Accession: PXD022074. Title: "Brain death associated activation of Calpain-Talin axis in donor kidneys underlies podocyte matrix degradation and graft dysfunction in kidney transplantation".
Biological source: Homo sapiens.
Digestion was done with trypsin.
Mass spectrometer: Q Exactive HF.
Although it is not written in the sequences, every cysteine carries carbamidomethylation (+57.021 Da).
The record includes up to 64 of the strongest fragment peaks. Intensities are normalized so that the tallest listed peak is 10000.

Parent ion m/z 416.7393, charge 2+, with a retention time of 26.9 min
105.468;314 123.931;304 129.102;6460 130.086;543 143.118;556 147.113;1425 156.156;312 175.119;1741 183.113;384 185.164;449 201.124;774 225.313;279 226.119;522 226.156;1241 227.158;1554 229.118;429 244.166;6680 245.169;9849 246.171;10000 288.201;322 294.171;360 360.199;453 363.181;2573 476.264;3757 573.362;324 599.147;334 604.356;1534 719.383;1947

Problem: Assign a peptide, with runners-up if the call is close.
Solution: LDKLGMR [very high, 98%]

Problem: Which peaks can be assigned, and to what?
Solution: 175.119 -> y1, 201.124 -> a2, 229.118 -> b2, 294.171 -> y5-NH3++, 360.199 -> y6++, 363.181 -> y3, 476.264 -> y4, 604.356 -> y5, 719.383 -> y6

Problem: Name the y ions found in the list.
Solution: y1, y3, y4, y5 and y6.

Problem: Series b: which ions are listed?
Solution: b2.

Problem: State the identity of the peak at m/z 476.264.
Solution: The identity of the m/z 476.264 peak is y4: the last 4 residues (LGMR), charge 1+.